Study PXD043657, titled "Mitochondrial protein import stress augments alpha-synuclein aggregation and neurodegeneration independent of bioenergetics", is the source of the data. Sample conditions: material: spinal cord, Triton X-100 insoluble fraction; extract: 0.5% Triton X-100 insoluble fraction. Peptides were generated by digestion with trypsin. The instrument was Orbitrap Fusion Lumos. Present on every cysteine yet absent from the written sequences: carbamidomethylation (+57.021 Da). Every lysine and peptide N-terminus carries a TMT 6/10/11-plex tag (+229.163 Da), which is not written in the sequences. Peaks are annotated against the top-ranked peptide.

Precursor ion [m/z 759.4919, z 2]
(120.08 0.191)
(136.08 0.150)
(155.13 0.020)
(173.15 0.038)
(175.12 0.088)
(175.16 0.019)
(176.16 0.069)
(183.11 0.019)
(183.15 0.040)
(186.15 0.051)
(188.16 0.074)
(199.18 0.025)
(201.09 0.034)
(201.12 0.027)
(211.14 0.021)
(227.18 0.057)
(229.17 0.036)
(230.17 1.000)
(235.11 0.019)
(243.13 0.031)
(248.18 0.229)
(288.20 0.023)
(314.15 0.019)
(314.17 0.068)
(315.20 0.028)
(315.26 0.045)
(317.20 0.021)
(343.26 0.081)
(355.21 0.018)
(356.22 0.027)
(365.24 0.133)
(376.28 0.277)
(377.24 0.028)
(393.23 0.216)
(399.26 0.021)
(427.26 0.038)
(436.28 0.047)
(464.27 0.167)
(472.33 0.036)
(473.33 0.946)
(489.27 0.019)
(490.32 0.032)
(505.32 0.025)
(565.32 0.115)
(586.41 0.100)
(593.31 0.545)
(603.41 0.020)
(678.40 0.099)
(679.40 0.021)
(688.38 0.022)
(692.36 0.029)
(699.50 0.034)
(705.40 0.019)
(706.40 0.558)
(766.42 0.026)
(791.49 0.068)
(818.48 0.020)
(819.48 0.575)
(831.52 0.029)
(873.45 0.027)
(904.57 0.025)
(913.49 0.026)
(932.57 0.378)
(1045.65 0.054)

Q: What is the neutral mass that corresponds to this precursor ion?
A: Taking the proton mass 1.00728 off the m/z and then multiplying by 2 gives 1516.969 Da.

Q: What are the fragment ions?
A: 376.28 [y1 +K], 473.33 [y2 +P], 586.41 [y3 +I], 699.50 [y4 +L], 393.23 [b1 +Y], 464.27 [b2 +A], 593.31 [b3 +E], 706.40 [b4 +L], 819.48 [b5 +L], 932.57 [b6 +L], 1045.65 [b7 +I], 688.38 [b4-H2O], 365.24 [a1], 436.28 [a2], 565.32 [a3], 678.40 [a4], 791.49 [a5], 904.57 [a6], 183.15 [internal IP-CO], 199.18 [internal LL-CO], 201.09 [internal AE], 211.14 [internal IP], 227.18 [internal LL], 243.13 [internal EL], 314.17 [internal AEL], 356.22 [internal ELL], 427.26 [internal AELL], 136.08 [imm(Y)], 230.17 [cleaved tag]

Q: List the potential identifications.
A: YAELLLIPK [99%]

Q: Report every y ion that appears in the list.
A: y1, y2, y3 and y4.